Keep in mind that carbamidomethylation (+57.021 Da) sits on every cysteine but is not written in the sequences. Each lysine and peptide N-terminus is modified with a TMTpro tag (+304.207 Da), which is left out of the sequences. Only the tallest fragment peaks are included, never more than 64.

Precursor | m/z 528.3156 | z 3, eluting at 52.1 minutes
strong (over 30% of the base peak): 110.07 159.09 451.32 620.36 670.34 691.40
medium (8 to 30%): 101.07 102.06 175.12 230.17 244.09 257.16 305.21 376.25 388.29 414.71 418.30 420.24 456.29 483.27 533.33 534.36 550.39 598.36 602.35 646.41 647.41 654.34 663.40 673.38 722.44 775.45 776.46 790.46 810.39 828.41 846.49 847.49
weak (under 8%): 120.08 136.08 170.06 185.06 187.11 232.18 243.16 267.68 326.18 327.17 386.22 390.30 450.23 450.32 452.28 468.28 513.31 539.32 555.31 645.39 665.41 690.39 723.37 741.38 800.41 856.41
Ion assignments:
| m/z | ion |
|---|---|
| 451.32 | y1 +K |
| 550.39 | y2 +V |
| 665.41 | y3 +D |
| 722.44 | y4 +G |
| 418.30 | b1 +I |
| 533.33 | b2 +D |
| 620.36 | b3 +S |
| 691.40 | b4 +A |
| 790.46 | b5 +V |
| 776.46 | y5-NH3 |
| 602.35 | b3-H2O |
| 673.38 | b4-H2O |
| 390.30 | a1 |
| 663.40 | a4 |
| 244.09 | internal AGD |
| 305.21 | whole tag |
Rank 1: IDSAVAGDVK (very high, 99%)
Modified residues: only the fixed ones; Elemental formula: C57[13C]14H121N13[15N]4O22; Intensity explained: 41%
Likely also present: DLLEAHIPPGGR (3+, m/z 526.97): y1 175.12, y4 386.22, y5 483.27, b3 646.41, b4 775.45, b5 846.49

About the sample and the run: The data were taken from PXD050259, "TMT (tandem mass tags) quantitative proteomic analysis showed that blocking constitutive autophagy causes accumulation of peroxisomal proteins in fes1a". The analysed material came from Arabidopsis thaliana. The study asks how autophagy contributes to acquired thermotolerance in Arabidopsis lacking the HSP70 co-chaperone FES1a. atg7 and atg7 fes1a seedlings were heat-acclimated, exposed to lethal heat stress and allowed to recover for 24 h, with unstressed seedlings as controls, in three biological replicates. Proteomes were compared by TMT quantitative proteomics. The enzyme used for digestion was trypsin. Instrument = Q Exactive HF; fragmentation = HCD.